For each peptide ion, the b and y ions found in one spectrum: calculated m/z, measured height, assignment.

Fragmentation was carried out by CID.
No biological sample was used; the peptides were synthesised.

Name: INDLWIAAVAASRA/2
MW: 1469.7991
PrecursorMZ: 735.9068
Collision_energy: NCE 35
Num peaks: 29
228.134 1 b2
246.156 2 y2
323.188 1 y7^2+
333.188 4 y3
343.161 5 b3
404.225 10 y4
415.248 1 y9^2+
456.245 4 b4
475.262 18 y5
508.288 2 y10^2+
574.331 9 y6
622.343 11 y12^2+
642.325 21 b5
645.368 14 y7
679.365 11 y13^2+
691.383 100 b13^2+
716.405 16 y8
755.409 5 b6
826.446 5 b7
829.489 16 y9
897.483 6 b8
996.551 10 b9
1015.568 11 y10
1067.588 11 b10
1128.652 1 y11
1138.625 6 b11
1225.658 4 b12
1243.679 1 y12
1357.722 1 y13

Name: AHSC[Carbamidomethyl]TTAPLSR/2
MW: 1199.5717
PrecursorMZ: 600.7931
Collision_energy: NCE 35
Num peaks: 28
175.119 1 y1
209.103 31 b2
262.151 2 y2
272.166 1 y5^2+
279.110 1 b5^2+
296.135 8 b3
322.690 1 y6^2+
365.153 1 b7^2+
373.214 1 y7^2+
375.235 1 y3
453.229 1 y8^2+
456.166 4 b4
470.221 1 b9^2+
472.288 27 y4
496.745 1 y9^2+
543.325 12 y5
557.214 6 b5
565.275 22 y10^2+
644.373 11 y6
658.261 5 b6
729.298 16 b7
745.420 14 y7
826.351 1 b8
905.451 38 y8
939.435 4 b9
992.483 100 y9
1026.467 2 b10
1129.542 1 y10

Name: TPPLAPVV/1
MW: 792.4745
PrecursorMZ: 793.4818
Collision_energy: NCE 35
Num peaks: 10
296.160 1 b3
314.207 8 y3
385.245 5 y4
409.245 6 b4
480.282 100 b5
498.329 1 y5
577.334 3 b6
595.381 14 y6
676.403 24 b7
692.434 6 y7

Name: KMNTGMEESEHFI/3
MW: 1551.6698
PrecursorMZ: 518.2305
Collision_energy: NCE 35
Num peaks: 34
238.120 1 b4^2+
260.143 2 b2
266.631 1 b5^2+
273.140 1 y4^2+
279.170 3 y2
316.656 9 y5^2+
332.151 3 b6^2+
374.186 6 b3
381.177 9 y6^2+
396.673 16 b7^2+
416.229 10 y3
445.698 10 y7^2+
461.194 30 b8^2+
475.233 13 b4
504.710 13 b9^2+
511.218 5 y8^2+
532.255 14 b5
539.729 6 y9^2+
545.272 12 y4
569.231 4 b10^2+
590.253 5 y10^2+
632.304 33 y5
637.761 9 b11^2+
647.274 23 y11^2+
663.295 21 b6
712.795 100 y12^2+
761.346 18 y6
792.338 11 b7
890.389 7 y7
921.380 3 b8
1008.412 1 b9
1021.430 1 y8
1078.451 1 y9
1274.514 1 b11

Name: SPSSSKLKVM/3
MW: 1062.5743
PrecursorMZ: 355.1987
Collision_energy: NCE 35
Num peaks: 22
150.058 6 y1
185.092 16 b2
189.114 1 y3^2+
245.657 10 y4^2+
249.127 5 y2
272.124 5 b3
287.645 3 b6^2+
309.704 5 y5^2+
359.156 1 b4
377.222 4 y3
396.736 7 y7^2+
408.235 5 b8^2+
440.252 100 y8^2+
446.188 3 b5
488.778 89 y9^2+
490.306 10 y4
574.283 2 b6
618.401 1 y5
687.367 1 b7
705.433 1 y6
792.465 1 y7
815.462 1 b8

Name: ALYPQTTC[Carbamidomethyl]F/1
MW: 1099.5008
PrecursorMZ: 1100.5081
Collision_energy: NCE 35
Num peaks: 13
326.117 1 y2
348.192 1 b3
427.165 1 y3
445.245 1 b4
528.212 2 y4
573.303 2 b5
656.271 3 y5
674.351 4 b6
753.324 100 y6
775.398 15 b7
916.387 27 y7
935.429 22 b8
1029.471 1 y8

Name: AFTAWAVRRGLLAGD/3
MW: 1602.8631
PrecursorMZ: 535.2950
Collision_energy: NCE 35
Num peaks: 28
191.066 15 y2
219.113 12 b2
262.103 3 y3
320.160 3 b3
351.201 1 y7^2+
375.187 2 y4
391.198 2 b4
429.251 6 y8^2+
478.785 6 y9^2+
488.271 2 y5
514.304 12 y10^2+
545.293 1 y6
577.277 1 b5
607.344 23 y11^2+
615.349 5 b11^2+
642.862 31 y12^2+
648.314 1 b6
671.891 9 b12^2+
693.386 100 y13^2+
701.394 1 y7
707.409 33 b13^2+
735.920 32 b14^2+
747.382 1 b7
766.920 6 y14^2+
857.495 1 y8
903.484 1 b8
956.564 1 y9
1027.601 1 y10

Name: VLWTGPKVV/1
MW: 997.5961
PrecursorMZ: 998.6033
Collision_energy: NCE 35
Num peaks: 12
345.250 1 y3
399.239 1 b3
442.302 13 y4
499.324 13 y5
500.287 2 b4
557.308 5 b5
600.372 25 y6
654.361 1 b6
782.456 19 b7
786.451 35 y7
881.524 100 b8
899.535 6 y8